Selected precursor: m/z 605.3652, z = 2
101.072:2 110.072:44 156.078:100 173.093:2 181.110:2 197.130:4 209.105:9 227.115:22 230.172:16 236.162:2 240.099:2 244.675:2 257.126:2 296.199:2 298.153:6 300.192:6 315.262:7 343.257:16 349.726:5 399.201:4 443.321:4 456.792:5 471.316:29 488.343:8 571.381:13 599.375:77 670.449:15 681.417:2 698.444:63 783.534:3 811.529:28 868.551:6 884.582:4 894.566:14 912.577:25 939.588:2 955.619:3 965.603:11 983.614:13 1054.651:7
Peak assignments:
- 156.078: y1+ +H
- 227.115: y2+ +A
- 298.153: y3+ +A
- 399.201: y4+ +T
- 343.257: b1+ +(+229.16)-L
- 471.316: b2+ +Q
- 599.375: b3+ +Q
- 698.444: b4+ +V
- 811.529: b5+ +I
- 912.577: b6+ +T
- 983.614: b7+ +A
- 1054.651: b8+ +A
- 209.105: y2-H2O+
- 681.417: b4-NH3+
- 894.566: b6-H2O+
- 965.603: b7-H2O+
- 315.262: a1+
- 443.321: a2+
- 571.381: a3+
- 670.449: a4+
- 783.534: a5+
- 884.582: a6+
- 955.619: a7+
- 173.093: TA internal
- 257.126: QQ internal
- 101.072: imm Q
- 110.072: imm H
- 230.172: whole tag
Putative peptide: (+229.16)-LQQVITAAH 99%
Modified residues: a TMT 6/10/11-plex tag on the N-terminus; Share of listed intensity explained: 92%; Cleavages seen: 8 of 8; Protein: Ribonuclease J (rnj, B8FQY7); Organism: Desulfitobacterium hafniense

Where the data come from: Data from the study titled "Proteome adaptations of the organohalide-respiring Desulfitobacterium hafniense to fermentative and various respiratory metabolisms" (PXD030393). Source organism: Desulfitobacterium hafniense DCB-2. Experimental condition: strain: DCB-2; material: cells; extract: OFF-Gel peptide fraction; fraction: 10. The peptides result from digestion with trypsin. Instrument used: Orbitrap Fusion Lumos. Fragmentation used: HCD.